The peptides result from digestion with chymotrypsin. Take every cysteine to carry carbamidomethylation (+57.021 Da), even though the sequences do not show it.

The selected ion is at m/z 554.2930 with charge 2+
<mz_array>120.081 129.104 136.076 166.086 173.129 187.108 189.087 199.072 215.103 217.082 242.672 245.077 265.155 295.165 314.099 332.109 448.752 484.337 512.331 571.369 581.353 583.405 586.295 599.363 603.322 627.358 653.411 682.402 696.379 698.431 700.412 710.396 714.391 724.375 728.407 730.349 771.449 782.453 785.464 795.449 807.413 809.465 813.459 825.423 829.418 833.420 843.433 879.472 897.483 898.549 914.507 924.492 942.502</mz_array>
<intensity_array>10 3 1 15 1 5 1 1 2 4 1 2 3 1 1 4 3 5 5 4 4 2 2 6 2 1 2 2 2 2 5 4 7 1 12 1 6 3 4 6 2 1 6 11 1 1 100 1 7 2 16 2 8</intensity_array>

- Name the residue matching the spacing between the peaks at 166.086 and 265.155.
  The gap is 99.069, which matches valine (V), residue mass 99.068.

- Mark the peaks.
  166.086 is y1 +F; 265.155 is y2 +V; 512.331 is b4; 599.363 is b5 +S; 728.407 is b6 +E; 843.433 is b7 +D; 942.502 is b8 +V; 581.353 is b5-H2O; 710.396 is b6-H2O; 825.423 is b7-H2O; 924.492 is b8-H2O; 484.337 is a4; 571.369 is a5; 700.412 is a6; 914.507 is a8; 187.108 is internal-DV-CO; 189.087 is internal-SE-CO; 199.072 is internal-SE-H2O; 215.103 is internal-DV; 217.082 is internal-SE; 245.077 is internal-ED; 314.099 is internal-SED-H2O; 332.109 is internal-SED; 120.081 is imm. F

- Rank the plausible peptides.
  RKNLSEDVF (prob. 0.99)

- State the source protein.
  Ribosome production factor 2 homolog (Y54E10A.10, Q9N3F0), residues 249 to 257.

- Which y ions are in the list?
  y1 and y2.

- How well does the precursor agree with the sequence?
  Error -0.5 ppm vs. calculated m/z 554.2933.